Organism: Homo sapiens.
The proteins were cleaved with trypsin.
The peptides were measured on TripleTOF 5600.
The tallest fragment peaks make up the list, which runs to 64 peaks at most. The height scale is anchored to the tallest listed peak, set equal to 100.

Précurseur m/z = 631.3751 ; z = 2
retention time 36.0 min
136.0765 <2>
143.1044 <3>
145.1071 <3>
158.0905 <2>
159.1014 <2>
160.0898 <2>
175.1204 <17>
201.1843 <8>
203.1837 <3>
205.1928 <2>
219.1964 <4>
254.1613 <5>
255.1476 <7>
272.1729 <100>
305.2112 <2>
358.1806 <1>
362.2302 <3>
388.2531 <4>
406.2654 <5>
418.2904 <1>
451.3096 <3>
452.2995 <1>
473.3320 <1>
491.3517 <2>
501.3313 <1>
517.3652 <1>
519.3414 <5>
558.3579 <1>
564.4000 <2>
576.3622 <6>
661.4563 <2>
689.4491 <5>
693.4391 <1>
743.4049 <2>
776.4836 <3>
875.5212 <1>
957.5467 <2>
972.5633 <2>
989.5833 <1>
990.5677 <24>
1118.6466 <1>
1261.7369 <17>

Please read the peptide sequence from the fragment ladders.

The neutral mass of the precursor (m/z 631.3751, 2+) is 1260.736 Da.

Beginning at water plus a proton (19.018), read the y ions from the C-terminus:
y1 175.1204: +156.1026 = R
y2 272.1729: +97.0525 = P
y 743.4049: +471.2320 = unidentified residues
From the final y ion to the whole peptide (MH+): 518.34 = a gap that fits L/I + T, after taking off the terminal +304.21 (order open)

Starting from a proton (1.007), the b series reads from the N-terminus:
b1 406.2654: +405.2581 = T with the terminal +304.21
b2 519.3414: +113.0760 = L/I
b3 576.3622: +57.0208 = G
b4 689.4491: +113.0869 = L/I
b5 776.4836: +87.0345 = S
b7 990.5677: +214.0841 = a gap that fits D + V (order open)
Gap from the last b ion to MH+ - H2O: 253.16 = a gap that fits P + R (order open)

These steps get as far as (+304.21)-TLGLS[214.0841]PR, leaving the gaps open. L stands for leucine or isoleucine, which have the same mass.

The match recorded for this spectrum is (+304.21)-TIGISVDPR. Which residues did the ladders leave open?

Gap 214.0841 -> VD (214.095)
Total: 1260.734 Da calculated, 1260.736 Da from the precursor.

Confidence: 0.99
Annotation: 158.0905 is y1-NH3, 175.1204 is y1, 254.1613 is y2-H2O, 255.1476 is y2-NH3, 272.1729 is y2, 305.2112 is cleaved tag, 406.2654 is b1, 491.3517 is a2, 501.3313 is b2-H2O, 519.3414 is b2, 558.3579 is b3-H2O, 576.3622 is b3, 661.4563 is a4, 689.4491 is b4, 743.4049 is y7, 776.4836 is b5, 972.5633 is b7-H2O, 990.5677 is b7, 1261.7369 is precursor